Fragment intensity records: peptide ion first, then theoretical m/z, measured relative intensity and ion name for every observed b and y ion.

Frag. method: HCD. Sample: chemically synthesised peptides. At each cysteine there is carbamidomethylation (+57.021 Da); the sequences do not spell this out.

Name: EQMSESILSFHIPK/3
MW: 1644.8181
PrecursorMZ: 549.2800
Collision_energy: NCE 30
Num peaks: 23
147.113 143 y1
244.166 999 y2
258.108 241 b2
321.192 44 y5^2
357.250 209 y3
364.708 154 y6^2
389.149 22 b3
421.250 307 y7^2
477.792 121 y8^2
494.309 121 y4
521.308 406 y9^2
585.830 209 y10^2
629.346 801 y11^2
641.377 209 y5
692.256 44 b6
694.866 461 y12^2
728.409 790 y6
805.340 11 b7
841.493 746 y7
954.577 132 y8
1041.609 198 y9
1170.652 44 y10
1257.684 44 y11

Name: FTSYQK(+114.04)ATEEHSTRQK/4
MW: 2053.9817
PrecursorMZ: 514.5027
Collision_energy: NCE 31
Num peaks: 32
147.113 30 y1
249.123 260 b2
275.171 20 y2
310.180 20 y5^2
336.155 20 b3
378.709 140 y6^2
396.199 30 y10^3
431.272 20 y3
435.211 40 b6^2
443.230 130 y7^2
476.911 120 y11^3
507.752 120 y8^2
519.597 60 y12^3
532.320 60 y4
558.276 669 y9^2
573.952 330 y13^3
593.794 999 y10^2
602.962 509 y14^3
619.352 190 y5
627.277 50 b5
636.645 360 y15^3
636.966 509 b15^3
650.296 20 b10^2
714.863 599 y11^2
756.411 70 y6
778.892 290 y12^2
860.424 150 y13^2
885.454 40 y7
903.940 30 y14^2
1014.496 30 y8
1115.544 20 y9
1186.581 30 y10

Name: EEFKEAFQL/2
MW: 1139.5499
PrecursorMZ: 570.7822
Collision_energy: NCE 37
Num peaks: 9
132.102 999 y1
259.092 483 b2
260.160 200 y2
406.161 117 b3
534.256 183 b4
663.298 333 b5
734.336 500 b6
881.404 200 b7
882.472 133 y7

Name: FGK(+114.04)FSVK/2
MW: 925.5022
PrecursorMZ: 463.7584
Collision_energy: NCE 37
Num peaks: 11
147.113 979 y1
205.097 240 b2
246.181 290 y2
333.213 699 y3
361.713 120 y5^2
447.235 460 b3
480.282 979 y4
594.303 60 b4
681.336 50 b5
722.420 999 y5
779.441 799 y6

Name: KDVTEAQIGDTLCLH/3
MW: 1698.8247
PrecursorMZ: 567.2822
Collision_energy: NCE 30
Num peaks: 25
156.077 420 y1
244.129 30 b2
269.161 140 y2
271.641 20 y4^2
287.148 20 b5^2
322.165 30 y5^2
322.666 160 b6^2
343.198 80 b3
386.695 130 b7^2
429.191 290 y3
443.237 30 b8^2
444.245 50 b4
464.731 50 y8^2
471.748 20 b9^2
542.276 200 y4
573.288 340 b5
579.786 20 b11^2
643.323 260 y5
644.325 440 b6
758.350 280 y6
772.384 999 b7
815.372 949 y7
885.468 100 b8
928.456 250 y8
1057.516 30 b10

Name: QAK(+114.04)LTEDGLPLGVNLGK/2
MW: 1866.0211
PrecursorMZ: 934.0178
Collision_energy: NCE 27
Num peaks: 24
147.113 30 y1
204.134 120 y2
317.218 70 y3
431.261 280 y4
442.241 220 b3
530.330 50 y5
555.325 80 b4
587.351 200 y6
656.373 40 b5
700.435 30 y7
785.415 30 b6
797.488 999 y8
834.470 110 y15^2
869.989 20 y16^2
900.442 30 b7
910.572 50 y9
957.464 30 b8
967.594 320 y10
1070.548 130 b9
1082.620 260 y11
1211.663 160 y12
1280.684 30 b11
1312.711 450 y13
1425.795 260 y14

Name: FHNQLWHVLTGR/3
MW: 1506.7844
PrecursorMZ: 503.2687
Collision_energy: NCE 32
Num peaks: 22
175.119 60 y1
232.140 40 y2
285.135 719 b2
333.188 200 y3
341.703 310 y6^2
399.178 70 b3
434.743 80 y7^2
446.272 929 y4
482.233 270 b7^2
491.285 80 y8^2
527.236 120 b4
531.767 50 b8^2
545.341 999 y5
555.314 70 y9^2
612.336 539 y10^2
640.320 200 b5
680.865 90 y11^2
682.399 549 y6
826.399 170 b6
868.479 290 y7
963.458 30 b7
981.563 120 y8